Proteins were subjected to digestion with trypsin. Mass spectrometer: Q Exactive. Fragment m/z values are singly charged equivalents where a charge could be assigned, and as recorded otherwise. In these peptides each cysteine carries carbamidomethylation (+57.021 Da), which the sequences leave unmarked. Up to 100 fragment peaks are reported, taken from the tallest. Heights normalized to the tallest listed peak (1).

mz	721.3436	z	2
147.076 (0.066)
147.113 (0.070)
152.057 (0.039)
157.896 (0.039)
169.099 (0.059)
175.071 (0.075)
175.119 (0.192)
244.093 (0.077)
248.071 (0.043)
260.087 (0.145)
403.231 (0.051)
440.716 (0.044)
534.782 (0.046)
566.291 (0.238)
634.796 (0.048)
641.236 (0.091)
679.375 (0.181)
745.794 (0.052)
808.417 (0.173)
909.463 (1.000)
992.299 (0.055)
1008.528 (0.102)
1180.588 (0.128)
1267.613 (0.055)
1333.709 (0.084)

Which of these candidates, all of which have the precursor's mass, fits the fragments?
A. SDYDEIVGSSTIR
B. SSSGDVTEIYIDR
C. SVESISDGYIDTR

The peptide is SSSGDVTEIYIDR (B).

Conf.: 99%
Interpreted peaks: y7 = 909.463 | y4 = 566.291 | y1 = 175.119 | y5 = 679.375 | y6 = 808.417 | int SGD = 260.087 | y10 = 1180.588 | y8 = 1008.528 | b3-H2O = 244.093 | b2 = 175.071 | a2 = 147.076 | y11 = 1267.613 | y3 = 403.231